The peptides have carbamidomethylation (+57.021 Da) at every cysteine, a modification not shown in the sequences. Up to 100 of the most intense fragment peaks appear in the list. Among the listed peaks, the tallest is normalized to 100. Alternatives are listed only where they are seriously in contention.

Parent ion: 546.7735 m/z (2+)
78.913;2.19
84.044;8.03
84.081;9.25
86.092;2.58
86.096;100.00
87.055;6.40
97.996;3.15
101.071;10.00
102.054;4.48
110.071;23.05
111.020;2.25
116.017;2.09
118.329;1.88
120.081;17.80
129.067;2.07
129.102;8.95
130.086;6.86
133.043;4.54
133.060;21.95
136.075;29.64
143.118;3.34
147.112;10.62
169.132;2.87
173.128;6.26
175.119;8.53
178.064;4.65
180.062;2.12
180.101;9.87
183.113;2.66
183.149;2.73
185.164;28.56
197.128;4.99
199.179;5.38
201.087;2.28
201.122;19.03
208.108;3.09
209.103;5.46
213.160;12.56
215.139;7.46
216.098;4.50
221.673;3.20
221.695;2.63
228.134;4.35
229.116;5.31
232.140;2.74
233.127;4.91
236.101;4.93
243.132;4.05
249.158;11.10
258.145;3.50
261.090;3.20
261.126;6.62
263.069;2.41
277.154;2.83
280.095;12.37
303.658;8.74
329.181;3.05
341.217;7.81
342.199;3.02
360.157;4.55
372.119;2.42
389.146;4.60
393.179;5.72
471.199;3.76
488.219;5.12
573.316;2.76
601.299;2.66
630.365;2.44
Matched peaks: 133.060 y1, 280.095 y2, 393.179 y3, 213.160 b2, 341.217 b3, 601.299 b5, 216.098 y2-CH4SO, 263.069 y2-NH3, 329.181 y3-CH4SO, 185.164 a2, 342.199 EVL internal, 360.157 MEV internal, 389.146 QME internal, 488.219 VQME internal, 84.044 imm. E-H2O, 86.096 imm. L/I, 87.055 imm. N, 101.071 imm. Q, 102.054 imm. E
Peptide matches:
  LVQMEVLM[Oxidation]N 99%
Calculated monoisotopic mass: 1091.5355 Da; Precursor mass error: -2.8 ppm; Explained intensity: 45%; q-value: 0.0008; Measured neutral mass: 1091.532 Da; Residues whose order the peaks leave open: L1-V2, M4-E5

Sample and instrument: Organisms in this study: Caenorhabditis elegans and Homo sapiens. Protease used: trypsin. Note that the data were acquired on Q Exactive HF with HCD fragmentation.